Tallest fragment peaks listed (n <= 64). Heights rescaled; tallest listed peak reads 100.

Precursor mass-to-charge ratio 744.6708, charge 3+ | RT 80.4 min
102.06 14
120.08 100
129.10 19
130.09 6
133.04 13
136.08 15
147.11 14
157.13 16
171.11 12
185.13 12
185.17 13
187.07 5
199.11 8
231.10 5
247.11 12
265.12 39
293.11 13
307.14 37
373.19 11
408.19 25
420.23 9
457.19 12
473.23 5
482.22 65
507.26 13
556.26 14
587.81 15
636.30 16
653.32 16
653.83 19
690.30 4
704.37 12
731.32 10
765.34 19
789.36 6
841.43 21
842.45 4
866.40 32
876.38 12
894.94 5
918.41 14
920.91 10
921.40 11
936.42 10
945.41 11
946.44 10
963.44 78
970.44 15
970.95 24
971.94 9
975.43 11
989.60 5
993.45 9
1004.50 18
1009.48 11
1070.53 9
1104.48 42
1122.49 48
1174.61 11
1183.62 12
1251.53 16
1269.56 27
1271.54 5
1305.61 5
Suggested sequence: EYVC(+57.02)RVEGEFPTEEVTC(+57.02)K
P(correct): 0.99
Theoretical neutral mass: 2230.9875 Da | Precursor mass error: +1.4 ppm | Bond coverage: 13 of 17 | Source protein: Pseudouridylate synthase RPUSD2 (RPUSD2, Q8IZ73) | Location: 305-322 | Organism: Homo sapiens | Observed mass: 2230.991 Da | Order not shown by the fragments: E1-Y2, C4-E7
Identified fragments: {"a1": 102.06, "F immonium": 120.08, "y1-H2O": 129.10, "y1-NH3": 130.09, "C(cam) immonium": 133.04, "Y immonium": 136.08, "y1": 147.11, "internal PT-CO": 171.11, "internal EG": 187.07, "internal PT": 199.11, "internal TE": 231.10, "a2": 265.12, "b2": 293.11, "y2": 307.14, "y3": 408.19, "internal PTEE": 457.19, "y8^2": 482.22, "y4": 507.26, "internal PTEEV": 556.26, "y5": 636.30, "b5-H2O": 690.30, "y6": 765.34, "b6-H2O": 789.36, "y7": 866.40, "b7-H2O": 918.41, "y15^2": 920.91, "b7": 936.42, "y8": 963.44, "y16^2": 970.44, "y16^2 isotope": 970.95, "b8-H2O": 975.43, "b8": 993.45, "b9-H2O": 1104.48, "b9": 1122.49, "b10-H2O": 1251.53, "b10": 1269.56}

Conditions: Sample species: Homo sapiens. Conditions of this sample: method: Q Exactive, LC-MS/MS. The proteins had been digested by trypsin. MS2 fragmentation method: HCD.